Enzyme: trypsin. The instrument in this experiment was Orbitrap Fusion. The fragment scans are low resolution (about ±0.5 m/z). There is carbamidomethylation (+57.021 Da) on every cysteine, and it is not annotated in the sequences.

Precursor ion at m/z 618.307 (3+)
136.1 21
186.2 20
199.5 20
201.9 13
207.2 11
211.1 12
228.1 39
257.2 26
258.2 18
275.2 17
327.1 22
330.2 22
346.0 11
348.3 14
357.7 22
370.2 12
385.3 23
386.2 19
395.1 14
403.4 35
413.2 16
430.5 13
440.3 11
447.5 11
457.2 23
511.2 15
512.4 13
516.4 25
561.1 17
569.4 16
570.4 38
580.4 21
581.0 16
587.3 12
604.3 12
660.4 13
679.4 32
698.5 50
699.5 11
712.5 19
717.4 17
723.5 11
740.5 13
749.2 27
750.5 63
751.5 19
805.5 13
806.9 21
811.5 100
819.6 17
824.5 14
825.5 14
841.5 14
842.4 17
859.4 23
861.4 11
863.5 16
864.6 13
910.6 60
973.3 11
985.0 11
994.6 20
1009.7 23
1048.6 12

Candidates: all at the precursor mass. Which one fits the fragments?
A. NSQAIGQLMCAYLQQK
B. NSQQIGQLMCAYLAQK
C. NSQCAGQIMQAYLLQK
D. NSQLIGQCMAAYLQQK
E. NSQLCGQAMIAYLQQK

NSQLCGQAMIAYLQQK, listed as E. The number of matched b and y ions is 10 for A, 5 for B, 7 for C, 8 for D and 12 for E.

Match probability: 99%
Fragment assignments: 750.5 = y6, 403.4 = y3, 679.4 = y5, 257.2 = y2-H2O, 516.4 = y4, 385.3 = y3-H2O, 859.4 = b8, 330.2 = b3, 136.1 = imm. Y, 994.6 = y8, 751.5 = y6 iso1, 275.2 = y2, 863.5 = y7, 430.5 = b8++, 660.4 = b6 or b12-H2O++